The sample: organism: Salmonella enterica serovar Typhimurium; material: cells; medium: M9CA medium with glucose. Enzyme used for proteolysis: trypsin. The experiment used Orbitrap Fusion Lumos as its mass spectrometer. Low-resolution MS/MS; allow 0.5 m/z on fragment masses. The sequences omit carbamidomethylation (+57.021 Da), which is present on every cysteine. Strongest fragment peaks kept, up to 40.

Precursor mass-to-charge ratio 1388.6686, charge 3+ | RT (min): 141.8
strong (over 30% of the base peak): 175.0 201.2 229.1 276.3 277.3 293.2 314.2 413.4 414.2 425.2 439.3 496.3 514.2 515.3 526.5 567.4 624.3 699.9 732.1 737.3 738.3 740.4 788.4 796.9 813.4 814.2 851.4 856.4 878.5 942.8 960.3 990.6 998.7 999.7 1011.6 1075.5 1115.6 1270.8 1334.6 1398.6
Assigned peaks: 175.0 [y(1)]; 276.3 [y(2)]; 425.2 [b(3)]; 439.3 [y(3)]; 496.3 [b(4)]; 567.4 [y(4)]; 624.3 [b(5)]; 737.3 [b(6)]; 813.4 [y(6)]; 851.4 [b(7)]; 990.6 [b(17)-18^2]; 999.7 [b(17)^2]; 1075.5 [y(8)]; 1398.6 [y(11)]
Top candidate: NYFAQLNGQDVNDLYELVLAEVEQPLLDM[Oxidation]VM[Oxidation]QYTR, probability 0.90
Modified residues: oxidation on M29 and oxidation on M31 | Elemental formula: C184H283N45O61S2 | Monoisotopic mass: 4162.9867 Da | Precursor error: -0.7 ppm | Intensity explained: 41% | Backbone bonds with an ion: 13 of 34 | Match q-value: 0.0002 | Measured neutral mass: 4162.984 Da | Order not shown by the fragments: N1-F3, G8-L17, V18-Q24, P25-L27, D28-M29, V30-M31